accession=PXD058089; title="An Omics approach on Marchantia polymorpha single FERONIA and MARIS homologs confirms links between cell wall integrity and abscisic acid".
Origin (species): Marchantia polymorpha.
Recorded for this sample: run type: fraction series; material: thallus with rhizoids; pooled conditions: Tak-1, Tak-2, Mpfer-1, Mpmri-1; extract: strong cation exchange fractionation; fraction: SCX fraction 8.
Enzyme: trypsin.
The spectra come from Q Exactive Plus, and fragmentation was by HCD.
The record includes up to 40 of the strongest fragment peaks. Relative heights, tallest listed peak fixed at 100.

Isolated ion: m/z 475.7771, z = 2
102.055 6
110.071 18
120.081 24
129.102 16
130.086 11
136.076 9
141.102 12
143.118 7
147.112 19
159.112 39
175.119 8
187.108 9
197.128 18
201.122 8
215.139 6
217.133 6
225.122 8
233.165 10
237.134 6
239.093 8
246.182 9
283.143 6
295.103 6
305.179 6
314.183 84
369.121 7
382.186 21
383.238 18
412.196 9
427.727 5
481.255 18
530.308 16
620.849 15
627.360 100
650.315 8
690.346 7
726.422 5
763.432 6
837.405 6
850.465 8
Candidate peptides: {"[Gln->pyro-Glu]-QIVPFHVK": 0.99}
Molecular formula: C47H71N11O10 | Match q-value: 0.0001 | Precursor neutral mass: 949.540 Da | Residues whose order the peaks leave open: Q1-I2
Peak annotations:
ion	m/z
imm. H	110.071
imm. F	120.081
y1-H2O	129.102
y1-NH3	130.086
y1	147.112
a2	197.128
b2	225.122
int. HV	237.134
y2	246.182
y5^2+	314.183
int. PFH	382.186
y3	383.238
int. VPFH	481.255
y4	530.308
y5	627.360
y6	726.422